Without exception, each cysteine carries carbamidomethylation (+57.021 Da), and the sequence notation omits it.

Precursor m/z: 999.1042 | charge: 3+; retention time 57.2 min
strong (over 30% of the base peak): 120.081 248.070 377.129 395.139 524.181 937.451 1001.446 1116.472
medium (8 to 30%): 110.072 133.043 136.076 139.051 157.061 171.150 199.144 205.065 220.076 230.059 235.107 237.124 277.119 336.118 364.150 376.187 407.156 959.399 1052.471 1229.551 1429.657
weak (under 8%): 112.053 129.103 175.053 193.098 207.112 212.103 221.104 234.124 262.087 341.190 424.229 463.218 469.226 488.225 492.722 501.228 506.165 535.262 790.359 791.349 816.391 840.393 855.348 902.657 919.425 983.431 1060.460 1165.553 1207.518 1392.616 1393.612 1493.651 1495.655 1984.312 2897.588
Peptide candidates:
- CSFEVAGYDLGM(ox)GVTYLDPNSSQM(ox)GHK [90%]
Molecular formula: C127H191N33O45S3; Theoretical neutral mass: 2994.2834 Da; Precursor error: +2.5 ppm; Intensity explained: 84%; Bonds covered: 11 of 26; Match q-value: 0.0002; Observed mass: 2994.291 Da
Marked peaks: 341.190 [y3+] | 488.225 [y4+] | 790.359 [y7+] | 1001.446 [y9+] | 501.228 [y9++] | 1116.472 [y10+] | 1229.551 [y11+] | 1392.616 [y12+] | 1493.651 [y13+] | 248.070 [b2+] | 395.139 [b3+] | 524.181 [b4+] | 129.103 [y1-H2O+] | 424.229 [y4-CH4SO+] | 840.393 [y8-CH4SO+] | 937.451 [y9-CH4SO+] | 983.431 [y9-H2O+] | 469.226 [y9-CH4SO++] | 492.722 [y9-NH3++] | 1052.471 [y10-CH4SO+] | 1165.553 [y11-CH4SO+] | 816.391 [y15-H2O++] | 230.059 [b2-H2O+] | 377.129 [b3-H2O+] | 506.165 [b4-H2O+] | 133.043 [a1+] | 220.076 [a2+] | 205.065 [int. GM(ox)] | 207.112 [int. SF-CO] | 212.103 [int. PN] | 235.107 [int. SF] | 262.087 [int. GM(ox)G] | 277.119 [int. FE] | 336.118 [int. GYD] | 364.150 [int. SFE] | 376.187 [int. FEV] | 407.156 [int. AGYD] | 463.218 [int. SFEV] | 110.072 [imm(H)] | 120.081 [imm(F)] | 136.076 [imm(Y)] | 1393.612 [y12+ iso1]

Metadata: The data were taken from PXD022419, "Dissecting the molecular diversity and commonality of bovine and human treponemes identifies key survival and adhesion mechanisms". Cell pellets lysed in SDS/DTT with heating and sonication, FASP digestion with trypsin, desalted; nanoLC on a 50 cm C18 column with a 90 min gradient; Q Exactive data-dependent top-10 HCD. The proteins had been digested by trypsin. Spectrometer: Q Exactive.